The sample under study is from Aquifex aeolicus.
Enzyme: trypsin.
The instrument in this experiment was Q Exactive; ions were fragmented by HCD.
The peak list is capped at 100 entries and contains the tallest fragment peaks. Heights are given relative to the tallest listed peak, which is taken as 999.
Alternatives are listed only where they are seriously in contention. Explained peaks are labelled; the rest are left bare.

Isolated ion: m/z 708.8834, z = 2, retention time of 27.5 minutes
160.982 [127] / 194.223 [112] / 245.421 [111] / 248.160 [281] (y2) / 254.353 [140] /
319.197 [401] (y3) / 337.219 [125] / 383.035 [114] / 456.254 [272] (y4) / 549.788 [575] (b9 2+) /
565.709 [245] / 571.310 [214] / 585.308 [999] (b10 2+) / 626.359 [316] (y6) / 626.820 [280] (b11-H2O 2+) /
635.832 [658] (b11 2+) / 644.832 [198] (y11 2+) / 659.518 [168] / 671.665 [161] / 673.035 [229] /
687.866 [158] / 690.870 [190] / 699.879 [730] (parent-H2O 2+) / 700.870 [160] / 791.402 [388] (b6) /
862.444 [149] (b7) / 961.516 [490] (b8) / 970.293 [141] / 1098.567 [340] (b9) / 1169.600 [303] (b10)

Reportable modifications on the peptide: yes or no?
No reportable modification.

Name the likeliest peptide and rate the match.
KYRVEDAVHATK (near certain)

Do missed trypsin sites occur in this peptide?
2 missed, following K1 and R3.

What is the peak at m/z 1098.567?
You are looking at b9 at m/z 1098.567, which corresponds to the first 9 residues (KYRVEDAVH), charge 1+.

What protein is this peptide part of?
Chaperonin GroEL (groEL, O67943), residues 393 to 404.

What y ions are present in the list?
y2, y3, y4, y6 and y11.